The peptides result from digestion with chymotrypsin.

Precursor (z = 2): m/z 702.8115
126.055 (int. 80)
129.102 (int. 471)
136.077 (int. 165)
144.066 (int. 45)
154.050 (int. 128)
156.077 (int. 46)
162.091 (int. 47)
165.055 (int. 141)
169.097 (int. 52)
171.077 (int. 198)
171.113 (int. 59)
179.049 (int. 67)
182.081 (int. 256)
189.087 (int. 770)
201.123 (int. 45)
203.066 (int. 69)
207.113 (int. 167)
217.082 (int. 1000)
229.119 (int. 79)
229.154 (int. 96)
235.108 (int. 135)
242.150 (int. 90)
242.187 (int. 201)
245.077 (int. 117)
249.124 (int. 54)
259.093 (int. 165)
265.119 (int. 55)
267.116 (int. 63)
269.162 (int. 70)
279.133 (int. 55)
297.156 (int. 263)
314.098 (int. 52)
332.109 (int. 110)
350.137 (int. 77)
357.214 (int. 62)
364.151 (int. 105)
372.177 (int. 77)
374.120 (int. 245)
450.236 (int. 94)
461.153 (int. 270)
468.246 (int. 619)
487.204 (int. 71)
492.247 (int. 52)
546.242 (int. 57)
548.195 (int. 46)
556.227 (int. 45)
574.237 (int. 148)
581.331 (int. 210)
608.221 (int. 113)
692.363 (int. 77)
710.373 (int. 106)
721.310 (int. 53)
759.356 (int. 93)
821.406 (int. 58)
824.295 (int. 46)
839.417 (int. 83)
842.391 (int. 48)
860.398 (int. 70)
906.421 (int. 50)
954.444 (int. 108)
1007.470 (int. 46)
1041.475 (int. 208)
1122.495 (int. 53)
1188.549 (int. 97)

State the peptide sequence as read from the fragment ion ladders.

The 2+ precursor ion, m/z 702.8115, has neutral mass 1403.608 Da.

y ladder from the C-terminus, baseline water + proton = 19.018:
y1 182.081: +163.063 = Y
y ion 468.246: +286.165 = a gap, left open
y ion 581.331: +113.085 = L/I
y ion 710.373: +129.042 = E
y ion 839.417: +129.044 = E
y ion 954.444: +115.027 = D
y ion 1041.475: +87.031 = S
y ion 1188.549: +147.074 = F
Remaining mass between the last y ion and MH+: 216.07 = a gap that fits D + T, or E + S (order open)

Beginning at a proton (1.007), read the b ions from the N-terminus:
b2 217.082: +216.075 = a gap that fits D + T, or E + S (order open)
b3 364.151: +147.069 = F
b ion 824.295: +460.144 = a gap, left open
b ion 1122.495: +298.200 = a gap, left open
Remainder from the last b ion to MH+ minus water: 264.11 = a gap that fits T + Y (order open)

The complement of y 468.246 lies 185.12 from b 1122.495: a gap that fits G + K (order open)
The complement of y 182.081 lies 101.05 from b 1122.495: T

Result: <216.075>FSDEEL<185.12>TY, incomplete where a mass is shown. L stands for leucine or isoleucine, which have the same mass.

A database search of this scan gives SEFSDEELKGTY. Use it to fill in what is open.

SE accounts for the 216.075 gap (calc. 216.075).
KG accounts for the 185.12 gap (calc. 185.116).
The peptide's calculated mass is 1403.609 Da.

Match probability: 99%
Interpreted peaks: immonium Y = 136.077, y1 = 182.081, a2 = 189.087, internal-SD = 203.066, internal-FS-CO = 207.113, b2 = 217.082, internal-FS = 235.108, internal-LK = 242.187, internal-DE = 245.077, internal-EE = 259.093, y2-H2O = 265.119, internal-SDE-H2O = 314.098, internal-SDE = 332.109, internal-FSD = 350.137, b3 = 364.151, internal-EEL = 372.177, internal-DEE = 374.120, y4-H2O = 450.236, internal-SDEE = 461.153, y4 = 468.246, internal-DEEL = 487.204, b5-H2O = 548.195, y5 = 581.331, y6-H2O = 692.363, y6 = 710.373, y7-H2O = 821.406, b7 = 824.295, y7 = 839.417, y8 = 954.444, y9 = 1041.475, b10 = 1122.495, y10 = 1188.549